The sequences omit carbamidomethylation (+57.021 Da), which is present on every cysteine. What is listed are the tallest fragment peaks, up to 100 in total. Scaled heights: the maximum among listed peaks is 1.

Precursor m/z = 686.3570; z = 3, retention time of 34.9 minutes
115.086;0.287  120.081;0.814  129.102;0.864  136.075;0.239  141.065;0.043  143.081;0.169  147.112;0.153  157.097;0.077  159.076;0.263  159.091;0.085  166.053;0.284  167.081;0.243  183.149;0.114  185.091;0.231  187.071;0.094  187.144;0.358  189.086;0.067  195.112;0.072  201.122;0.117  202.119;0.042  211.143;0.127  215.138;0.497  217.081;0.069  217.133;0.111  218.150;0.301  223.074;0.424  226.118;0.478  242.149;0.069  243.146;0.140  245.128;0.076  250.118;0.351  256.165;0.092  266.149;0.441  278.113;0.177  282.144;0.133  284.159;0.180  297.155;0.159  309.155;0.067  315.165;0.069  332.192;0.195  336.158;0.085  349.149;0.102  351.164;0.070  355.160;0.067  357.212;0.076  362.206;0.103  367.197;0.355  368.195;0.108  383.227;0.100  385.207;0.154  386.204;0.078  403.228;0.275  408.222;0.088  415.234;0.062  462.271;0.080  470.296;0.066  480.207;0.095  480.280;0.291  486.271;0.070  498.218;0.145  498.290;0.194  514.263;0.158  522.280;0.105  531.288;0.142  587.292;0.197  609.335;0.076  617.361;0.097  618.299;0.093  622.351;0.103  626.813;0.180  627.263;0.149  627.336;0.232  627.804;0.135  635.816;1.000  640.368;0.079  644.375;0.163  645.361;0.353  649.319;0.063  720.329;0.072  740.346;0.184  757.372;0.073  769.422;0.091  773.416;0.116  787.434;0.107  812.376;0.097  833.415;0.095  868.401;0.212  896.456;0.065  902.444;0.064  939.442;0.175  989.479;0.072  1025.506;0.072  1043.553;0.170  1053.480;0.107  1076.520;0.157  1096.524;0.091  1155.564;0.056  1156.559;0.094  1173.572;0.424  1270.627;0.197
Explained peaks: a2+ (115.086), Imm-F (120.081), b2+ (143.081), y2-NH3+ (201.122), y4++ (202.119), y2+ (218.150), y5++ (266.149), internal PPS (282.144), internal PSV (284.159), b4-H2O+ (309.155), y3-NH3+ (315.165), y3+ (332.192), internal TLF (362.206), internal PSVT (385.207), y4-NH3+ (386.204), y4+ (403.228), b5-H2O+ (408.222), internal PPSSE (498.218), internal PSVTL (498.290), y5-NH3+ (514.263), y5+ (531.288), y11++ (587.292), b7-H2O+ (622.351), y12-H2O++ (626.813), internal PPSSEE (627.263), y12++ (635.816), b7+ (640.368), y6+ (644.375), internal PSVTLF (645.361), y14-NH3++ (757.372), b8-H2O+ (769.422), y7+ (773.416), b8+ (787.434), y9+ (989.479), y10+ (1076.520), y11-H2O+ (1155.564), y11+ (1173.572), y12+ (1270.627)
Suggested sequence: AAPSVTLFPPSSEELQANKA
Assignment confidence: 99%
Modified residues: none | Monoisotopic mass: 2056.0477 Da | Error: +0.7 ppm | Cleavages seen: 12 of 19 | Observed mass: 2056.049 Da

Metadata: Sample from Homo sapiens. Which fragmentation method? HCD.